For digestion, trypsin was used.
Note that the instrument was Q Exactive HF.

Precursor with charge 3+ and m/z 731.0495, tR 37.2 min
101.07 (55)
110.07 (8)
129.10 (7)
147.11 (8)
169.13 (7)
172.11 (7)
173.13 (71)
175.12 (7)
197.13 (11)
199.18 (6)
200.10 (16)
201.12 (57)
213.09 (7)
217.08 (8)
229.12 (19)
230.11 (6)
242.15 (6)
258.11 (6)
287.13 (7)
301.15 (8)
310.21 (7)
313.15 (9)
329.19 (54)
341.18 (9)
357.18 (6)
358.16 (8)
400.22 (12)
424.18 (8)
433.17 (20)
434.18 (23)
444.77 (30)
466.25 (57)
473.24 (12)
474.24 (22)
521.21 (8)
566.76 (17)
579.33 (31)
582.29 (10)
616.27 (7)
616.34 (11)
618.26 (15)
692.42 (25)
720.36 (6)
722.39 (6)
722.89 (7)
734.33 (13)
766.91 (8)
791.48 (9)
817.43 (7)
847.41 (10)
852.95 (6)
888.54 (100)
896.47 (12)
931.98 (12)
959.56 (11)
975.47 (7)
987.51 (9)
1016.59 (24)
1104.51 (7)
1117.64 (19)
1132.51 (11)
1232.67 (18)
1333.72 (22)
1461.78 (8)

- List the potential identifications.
  SLQASATAQTDTGAPVIIHPGR
Conf.: fairly high, 90%
Next best: none in contention

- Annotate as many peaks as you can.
  888.54 y8, 173.13 a2, 201.12 b2, 466.25 y4, 101.07 imm. Q, 329.19 y3, 579.33 y5, 444.77 y8 2+, 692.42 y6, 1016.59 y10, 1333.72 y13, 1117.64 y11, 1232.67 y12, 200.10 int(QA), 400.22 b4, 931.98 b19 2+, 896.47 y18 2+, 197.13 int(PV), 987.51 y20-NH3 2+, 791.48 y7, 110.07 imm. H, 217.08 int(TD), 1461.78 y14, 301.15 int(TAQ), 766.91 y15 2+, 310.21 int(PVI), 287.13 int(QAS), 172.11 int(QA-CO), 722.89 y14-H2O 2+ M+1, 817.43 y16 2+, 169.13 int(PV-CO), 175.12 y1, 852.95 y17 2+, 722.39 y14-H2O 2+, 242.15 int(LQ), 230.11 int(QT)

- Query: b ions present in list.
  b2, b4 and b19.

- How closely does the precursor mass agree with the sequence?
  Error -5.8 ppm vs. calculated m/z 731.0537.

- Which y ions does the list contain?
  y1, y3, y4, y5, y6, y7, y8, y10, y11, y12, y13, y14, y15, y16, y17 and y18.